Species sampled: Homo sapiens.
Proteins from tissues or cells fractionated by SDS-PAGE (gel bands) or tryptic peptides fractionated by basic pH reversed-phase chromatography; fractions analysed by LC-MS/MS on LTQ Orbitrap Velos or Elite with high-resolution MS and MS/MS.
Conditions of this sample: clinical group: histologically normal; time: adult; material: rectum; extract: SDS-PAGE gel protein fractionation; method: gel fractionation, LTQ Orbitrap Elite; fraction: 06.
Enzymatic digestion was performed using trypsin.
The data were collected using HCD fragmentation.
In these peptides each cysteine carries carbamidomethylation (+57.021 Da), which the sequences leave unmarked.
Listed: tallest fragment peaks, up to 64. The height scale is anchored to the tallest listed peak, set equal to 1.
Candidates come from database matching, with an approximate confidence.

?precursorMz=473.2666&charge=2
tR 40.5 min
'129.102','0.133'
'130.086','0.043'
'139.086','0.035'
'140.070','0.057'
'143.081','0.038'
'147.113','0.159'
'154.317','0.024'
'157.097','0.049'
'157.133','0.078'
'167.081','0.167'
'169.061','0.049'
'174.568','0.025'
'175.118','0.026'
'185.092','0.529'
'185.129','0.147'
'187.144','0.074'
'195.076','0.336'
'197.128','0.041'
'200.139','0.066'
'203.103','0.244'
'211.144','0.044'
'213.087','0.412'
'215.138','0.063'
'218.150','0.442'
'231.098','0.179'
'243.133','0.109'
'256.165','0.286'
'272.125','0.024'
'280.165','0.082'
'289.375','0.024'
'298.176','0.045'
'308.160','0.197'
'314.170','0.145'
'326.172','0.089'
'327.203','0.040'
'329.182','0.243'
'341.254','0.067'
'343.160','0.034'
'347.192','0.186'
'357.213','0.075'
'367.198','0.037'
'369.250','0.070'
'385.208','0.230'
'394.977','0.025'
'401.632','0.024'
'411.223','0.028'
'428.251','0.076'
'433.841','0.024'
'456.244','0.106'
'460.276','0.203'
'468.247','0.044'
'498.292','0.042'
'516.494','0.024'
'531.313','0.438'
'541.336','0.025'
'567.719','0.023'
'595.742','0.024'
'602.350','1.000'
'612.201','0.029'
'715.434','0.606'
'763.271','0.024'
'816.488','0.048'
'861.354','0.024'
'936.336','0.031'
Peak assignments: y1 +K (147.113), y2 +A (218.150), y3 +E (347.192), y4 +L (460.276), y5 +A (531.313), y6 +A (602.350), y7 +I (715.434), y8 +T (816.488), b2 +[+42.0106]-ST (231.098), y1-18 (129.102), y1-17 (130.086), y2-18 (200.139), y3-18 (329.182), b2-18 (213.087), b3-18 (326.172), b5-18 (468.247), a2 (203.103), internal AA (143.081), internal IA-28 (157.133), internal IA (185.129), internal TI-28 (187.144), internal TI-18 (197.128), internal TI (215.138), internal LE (243.133), internal IAA (256.165), internal ALE (314.170), internal TIAA (357.213), internal IAAL (369.250), internal AALE (385.208)
Proposed peptides:
1. [+42.0106]-STIAALEAK 99%
Calculated monoisotopic mass: 944.5179 Da
Error: +0.8 ppm
Explained intensity: 71%
Protein match: Myosin-11 (MYH11, P35749)
Location: 1814-1822
Protein's organism: Homo sapiens
Precursor neutral mass: 944.519 Da
Residues the ladder does not order: none